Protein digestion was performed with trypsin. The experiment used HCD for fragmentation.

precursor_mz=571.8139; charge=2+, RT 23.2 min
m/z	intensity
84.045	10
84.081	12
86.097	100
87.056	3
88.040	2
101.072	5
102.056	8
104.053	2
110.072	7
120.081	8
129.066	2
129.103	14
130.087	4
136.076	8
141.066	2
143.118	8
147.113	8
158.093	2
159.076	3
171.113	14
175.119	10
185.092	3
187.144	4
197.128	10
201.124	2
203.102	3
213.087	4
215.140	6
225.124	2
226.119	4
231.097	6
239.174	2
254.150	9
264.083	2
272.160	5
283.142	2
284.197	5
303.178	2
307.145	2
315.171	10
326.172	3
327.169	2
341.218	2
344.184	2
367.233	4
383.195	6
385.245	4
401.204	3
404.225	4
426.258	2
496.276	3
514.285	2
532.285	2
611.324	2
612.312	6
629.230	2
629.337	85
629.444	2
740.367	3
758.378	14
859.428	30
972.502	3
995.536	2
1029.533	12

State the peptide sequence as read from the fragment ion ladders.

The precursor has m/z 571.8139 and charge 2+, which gives a neutral mass of 1141.613 Da.

y ladder as read from the C-terminus, with water plus a proton (19.018) as the base:
y1 175.119: +156.101 = R
y2 303.178: +128.059 = Q
y3 404.225: +101.047 = T
y4 532.285: +128.060 = Q
y5 629.337: +97.052 = P
y6 758.378: +129.041 = E
y7 859.428: +101.050 = T
y8 972.502: +113.074 = L/I
y9 1029.533: +57.031 = G
Delta (MH+ - last y): 113.09 = L/I

b series | from N-terminus | start H+ (1.007):
b2 171.113: +170.106 = a gap, perhaps A + V, or G + L/I
b3 284.197: +113.084 = L/I
b4 385.245: +101.048 = T
b5 514.285: +129.040 = E

Peptide matched to the spectrum: LGLTEPQTQR, computed mass 1141.609 Da. These steps cannot tell L from I.

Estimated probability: 99%
Assignments: {"86.097": "L/I immonium", "629.337": "y(5)", "859.428": "y(7)", "171.113": "b(2)", "758.378": "y(6)", "1029.533": "y(9)", "197.128": "int(LT-18)", "315.171": "y(5)^2", "175.119": "y(1)", "84.045": "E-18 immonium", "254.150": "int(GLT-18)", "102.056": "E immonium", "143.118": "a(2)", "215.140": "int(LT)", "612.312": "y(5)-17", "231.097": "int(TE)", "284.197": "b(3)", "272.160": "int(GLT)", "101.072": "Q immonium", "367.233": "b(4)-18", "213.087": "int(TE-18)", "404.225": "y(3)", "226.119": "int(PQ)", "385.245": "b(4)", "187.144": "int(LT-28)", "326.172": "int(LTE-18)", "496.276": "b(5)-18", "972.502": "y(8)", "203.102": "int(TE-28)", "401.204": "int(GLTE)", "740.367": "y(6)-18", "344.184": "int(LTE)", "303.178": "y(2)", "532.285": "y(4)", "611.324": "y(5)-18", "158.093": "y(1)-17", "514.285": "b(5)", "327.169": "int(PQT)"}